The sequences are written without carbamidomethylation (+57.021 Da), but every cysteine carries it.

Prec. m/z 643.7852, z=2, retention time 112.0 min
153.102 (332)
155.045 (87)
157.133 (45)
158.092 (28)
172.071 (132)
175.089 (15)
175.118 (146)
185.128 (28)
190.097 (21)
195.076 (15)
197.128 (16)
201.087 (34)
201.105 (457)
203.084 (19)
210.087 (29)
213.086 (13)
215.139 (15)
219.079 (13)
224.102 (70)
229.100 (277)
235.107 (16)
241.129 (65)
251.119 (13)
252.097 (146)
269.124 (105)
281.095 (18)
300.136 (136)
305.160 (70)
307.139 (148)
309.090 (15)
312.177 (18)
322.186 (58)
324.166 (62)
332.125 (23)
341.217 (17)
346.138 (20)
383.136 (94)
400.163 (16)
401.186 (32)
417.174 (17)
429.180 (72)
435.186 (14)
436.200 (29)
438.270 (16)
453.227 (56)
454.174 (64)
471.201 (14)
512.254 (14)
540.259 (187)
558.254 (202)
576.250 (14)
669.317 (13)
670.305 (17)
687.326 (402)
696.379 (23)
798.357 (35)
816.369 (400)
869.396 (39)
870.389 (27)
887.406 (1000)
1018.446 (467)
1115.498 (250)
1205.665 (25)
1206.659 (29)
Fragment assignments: 175.118: y1+ +R; 322.186: y2+ +F; 453.227: y3+ +M; 540.259: y4+ +S; 687.326: y5+ +F; 816.369: y6+ +E; 887.406: y7+ +A; 1018.446: y8+ +M; 1115.498: y9+ +P; 558.254: y9++; 172.071: b2+ +GN; 269.124: b3+ +P; 400.163: b4+ +M; 471.201: b5+ +A; 158.092: y1-NH3+; 305.160: y2-NH3+; 436.200: y3-NH3+; 669.317: y5-H2O+; 670.305: y5-NH3+; 798.357: y6-H2O+; 869.396: y7-H2O+; 155.045: b2-NH3+; 252.097: b3-NH3+; 383.136: b4-NH3+; 454.174: b5-NH3+; 241.129: a3+; 175.089: int(MA-CO); 201.087: int(AE); 201.105: int(PM-CO); 203.084: int(MA); 219.079: int(SM); 229.100: int(PM); 235.107: int(FS); 300.136: int(PMA); 332.125: int(MAE); 429.180: int(PMAE); 435.186: int(AEFS); 576.250: int(PMAEF)
Best candidate: GNPMAEFSMFR, very strong
Modified residues: none
Formula: C56H83N15O16S2
Calculated mass: 1285.5584 Da
Error: -2.0 ppm
Explained intensity: 83%
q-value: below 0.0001
Stretches of unproven order: G1-N2

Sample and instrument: Species in the dataset: Alteromonas macleodii and Ruegeria pomeroyi DSS-3. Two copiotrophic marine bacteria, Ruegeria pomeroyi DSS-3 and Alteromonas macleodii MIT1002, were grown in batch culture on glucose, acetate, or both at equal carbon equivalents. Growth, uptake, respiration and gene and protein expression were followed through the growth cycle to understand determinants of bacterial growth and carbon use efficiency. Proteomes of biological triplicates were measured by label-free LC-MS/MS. Conditions of this sample: strain: DSS-3; material: cells; medium: acetate. Proteins were proteolysed with trypsin. Measured on Orbitrap Fusion.